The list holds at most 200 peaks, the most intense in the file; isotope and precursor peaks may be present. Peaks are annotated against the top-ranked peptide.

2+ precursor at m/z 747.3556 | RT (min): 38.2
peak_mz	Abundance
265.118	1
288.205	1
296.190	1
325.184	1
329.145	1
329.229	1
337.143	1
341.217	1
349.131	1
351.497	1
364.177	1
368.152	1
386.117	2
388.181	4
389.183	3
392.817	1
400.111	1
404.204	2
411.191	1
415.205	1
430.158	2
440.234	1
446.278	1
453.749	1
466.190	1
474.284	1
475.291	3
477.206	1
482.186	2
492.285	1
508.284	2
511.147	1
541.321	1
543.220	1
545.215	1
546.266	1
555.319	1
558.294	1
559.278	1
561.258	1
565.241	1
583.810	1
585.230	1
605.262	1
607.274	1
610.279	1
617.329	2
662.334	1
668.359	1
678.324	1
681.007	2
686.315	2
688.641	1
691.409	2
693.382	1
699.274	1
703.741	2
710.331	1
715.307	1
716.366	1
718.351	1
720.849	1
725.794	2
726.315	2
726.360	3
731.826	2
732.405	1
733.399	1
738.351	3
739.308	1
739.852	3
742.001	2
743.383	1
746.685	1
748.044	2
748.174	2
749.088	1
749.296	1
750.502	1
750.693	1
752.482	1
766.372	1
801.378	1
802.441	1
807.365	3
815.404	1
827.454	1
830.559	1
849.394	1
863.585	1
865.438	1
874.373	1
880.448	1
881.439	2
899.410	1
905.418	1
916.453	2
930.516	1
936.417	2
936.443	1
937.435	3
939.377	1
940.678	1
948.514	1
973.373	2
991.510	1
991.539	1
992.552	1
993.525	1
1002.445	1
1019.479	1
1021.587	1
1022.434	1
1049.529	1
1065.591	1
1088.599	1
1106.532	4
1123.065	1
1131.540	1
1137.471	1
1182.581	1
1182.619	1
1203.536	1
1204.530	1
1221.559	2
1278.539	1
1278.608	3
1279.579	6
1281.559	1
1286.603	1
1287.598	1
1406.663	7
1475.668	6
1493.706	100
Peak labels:
| m/z | ion |
|---|---|
| 288.205 | y2 |
| 388.181 | b4 |
| 474.284 | y3 |
| 558.294 | b6 |
| 718.351 | y5 |
| 738.351 | parent-H2O²⁺ |
| 849.394 | y6 |
| 905.418 | b9 |
| 936.417 | y7 |
| 1049.529 | y8 |
| 1106.532 | y9 |
| 1203.536 | y10-H2O |
| 1204.530 | y10-NH3 |
| 1221.559 | y10 |
| 1406.663 | y12 |
| 1493.706 | parent |
Matches:
* SKGN(deam)GLSMEDWLR (confidence 35%)
Measured neutral mass: 1492.697 Da

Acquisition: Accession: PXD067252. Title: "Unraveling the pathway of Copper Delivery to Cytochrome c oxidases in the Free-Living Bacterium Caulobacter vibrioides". The sample was obtained from Caulobacter vibrioides NA1000. Recorded for this sample: strain: NA1000; material: whole cells. Proteins were proteolysed with trypsin. Instrument for these spectra: timsTOF Pro.